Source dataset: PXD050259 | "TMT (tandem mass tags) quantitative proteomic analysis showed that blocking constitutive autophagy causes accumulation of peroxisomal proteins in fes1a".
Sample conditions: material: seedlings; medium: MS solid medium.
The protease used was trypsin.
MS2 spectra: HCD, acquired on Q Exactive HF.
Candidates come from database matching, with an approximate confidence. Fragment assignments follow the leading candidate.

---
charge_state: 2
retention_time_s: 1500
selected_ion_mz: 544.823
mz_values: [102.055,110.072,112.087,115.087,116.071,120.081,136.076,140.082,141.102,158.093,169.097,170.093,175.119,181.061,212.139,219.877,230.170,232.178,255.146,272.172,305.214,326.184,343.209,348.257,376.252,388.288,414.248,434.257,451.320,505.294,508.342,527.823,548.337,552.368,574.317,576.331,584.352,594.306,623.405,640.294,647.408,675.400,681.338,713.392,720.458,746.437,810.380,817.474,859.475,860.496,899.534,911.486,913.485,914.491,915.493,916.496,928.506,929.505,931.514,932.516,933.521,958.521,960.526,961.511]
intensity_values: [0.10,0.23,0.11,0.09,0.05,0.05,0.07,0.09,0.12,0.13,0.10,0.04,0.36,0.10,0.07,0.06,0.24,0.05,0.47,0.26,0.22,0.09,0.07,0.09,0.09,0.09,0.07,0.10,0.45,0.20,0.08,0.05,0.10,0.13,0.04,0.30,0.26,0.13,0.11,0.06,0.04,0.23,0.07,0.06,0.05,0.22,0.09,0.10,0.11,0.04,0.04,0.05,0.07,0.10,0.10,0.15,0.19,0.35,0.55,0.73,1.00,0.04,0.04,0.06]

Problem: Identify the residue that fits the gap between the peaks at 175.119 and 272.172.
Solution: The match is proline (P): gap 97.053, residue mass 97.053.

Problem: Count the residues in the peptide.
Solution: 8 residues in total.

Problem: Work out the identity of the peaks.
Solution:
- y1, 175.119
- y2, 272.172
- y3, 343.209
- y4, 414.248
- y6, 584.352
- y7, 713.392
- b1, 376.252
- b2, 505.294
- b3, 576.331
- b4, 675.400
- b5, 746.437
- b6, 817.474
- y1-NH3, 158.093
- y2-NH3, 255.146
- y3-NH3, 326.184
- a1, 348.257
- a3, 548.337
- a4, 647.408
- immonium E, 102.055
- immonium R-NH3, 112.087
- cleaved tag, 305.214

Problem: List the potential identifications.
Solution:
#1 [+304.2071]-AEAVAAPR (99%)

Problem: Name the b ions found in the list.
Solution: b1, b2, b3, b4, b5 and b6.

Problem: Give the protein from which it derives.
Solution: Calnexin homolog 2 (At5g07340, Q38798), residues 517 to 524 (shared; other genes: 2).